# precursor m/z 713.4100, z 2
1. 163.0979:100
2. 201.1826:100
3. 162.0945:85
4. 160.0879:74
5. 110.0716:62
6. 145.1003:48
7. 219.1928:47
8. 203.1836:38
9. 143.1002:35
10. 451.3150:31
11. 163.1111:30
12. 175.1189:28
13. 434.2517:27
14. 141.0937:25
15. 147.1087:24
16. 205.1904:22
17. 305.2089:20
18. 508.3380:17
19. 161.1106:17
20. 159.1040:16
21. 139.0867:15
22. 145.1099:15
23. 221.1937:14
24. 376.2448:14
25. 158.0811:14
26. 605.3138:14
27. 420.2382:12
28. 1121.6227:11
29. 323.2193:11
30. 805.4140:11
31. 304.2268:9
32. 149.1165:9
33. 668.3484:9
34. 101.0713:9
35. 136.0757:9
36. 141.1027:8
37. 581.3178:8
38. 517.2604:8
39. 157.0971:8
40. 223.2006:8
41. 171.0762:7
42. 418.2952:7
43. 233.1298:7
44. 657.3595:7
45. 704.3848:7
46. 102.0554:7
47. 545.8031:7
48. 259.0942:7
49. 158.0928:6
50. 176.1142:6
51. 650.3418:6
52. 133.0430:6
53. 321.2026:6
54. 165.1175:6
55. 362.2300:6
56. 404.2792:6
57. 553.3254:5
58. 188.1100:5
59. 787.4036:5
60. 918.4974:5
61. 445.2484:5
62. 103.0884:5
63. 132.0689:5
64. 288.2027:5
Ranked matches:
#1 [iTRAQ8plex]-EFSHLGK[iTRAQ8plex] (90%)
PTMs: an iTRAQ 8-plex tag on the N-terminus and an iTRAQ 8-plex tag on K7 | Elemental formula: C51[13C]14H104N16[15N]2O17 | Calculated mass: 1424.8237 Da | Bonds covered: 6 of 6 | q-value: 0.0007 | Organism: Homo sapiens | Stretches of unproven order: none
Peaks accounted for: y1 +K[iTRAQ8plex] (451.3150), y2 +G (508.3380), b1 +[iTRAQ8plex]-E (434.2517), b2 +F (581.3178), b3 +S (668.3484), b4 +H (805.4140), b5 +L (918.4974), b3-H2O (650.3418), b4-H2O (787.4036), a2 (553.3254), imm. E (102.0554), imm. H (110.0716), cleaved tag (305.2089)

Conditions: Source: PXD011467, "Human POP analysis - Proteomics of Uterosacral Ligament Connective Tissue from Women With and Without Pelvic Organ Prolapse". The sample is from Homo sapiens. Conditions of this sample: material: uterosacral ligament connective tissue. Digestion was done with trypsin. Data acquired on Q Exactive.